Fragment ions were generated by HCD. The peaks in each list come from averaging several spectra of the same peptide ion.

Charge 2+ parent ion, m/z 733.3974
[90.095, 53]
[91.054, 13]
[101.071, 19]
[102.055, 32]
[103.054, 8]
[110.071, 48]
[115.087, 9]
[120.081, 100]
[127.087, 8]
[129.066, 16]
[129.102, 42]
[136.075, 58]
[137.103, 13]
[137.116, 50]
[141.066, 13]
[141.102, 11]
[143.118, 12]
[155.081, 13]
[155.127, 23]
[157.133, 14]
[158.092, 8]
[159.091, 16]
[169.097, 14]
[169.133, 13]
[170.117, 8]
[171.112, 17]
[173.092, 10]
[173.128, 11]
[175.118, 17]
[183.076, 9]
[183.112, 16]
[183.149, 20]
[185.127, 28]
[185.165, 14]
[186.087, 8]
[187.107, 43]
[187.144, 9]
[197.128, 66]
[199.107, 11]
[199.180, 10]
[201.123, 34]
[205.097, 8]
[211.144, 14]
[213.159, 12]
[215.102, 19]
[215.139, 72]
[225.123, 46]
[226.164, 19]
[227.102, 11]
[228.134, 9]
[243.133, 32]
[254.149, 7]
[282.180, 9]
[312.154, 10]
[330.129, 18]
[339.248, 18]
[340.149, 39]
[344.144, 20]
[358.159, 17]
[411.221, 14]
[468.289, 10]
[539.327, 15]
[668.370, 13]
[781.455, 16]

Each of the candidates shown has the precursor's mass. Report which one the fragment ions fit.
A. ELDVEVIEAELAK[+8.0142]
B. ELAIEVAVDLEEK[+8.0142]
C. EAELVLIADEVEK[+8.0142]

The peptide is ELDVEVIEAELAK[+8.0142] (A).

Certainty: 99%
Fragment assignments: 215.139 a2, 137.116 y1-H2O, 225.123 b2-H2O, 340.149 b3-H2O, 102.055 a1, 243.133 b2, 155.127 y1, 344.144 DVE internal, 226.164 y2, 330.129 EAE internal, 339.248 y3, 358.159 b3, 781.455 y7, 539.327 y5, 668.370 y6, 468.289 y4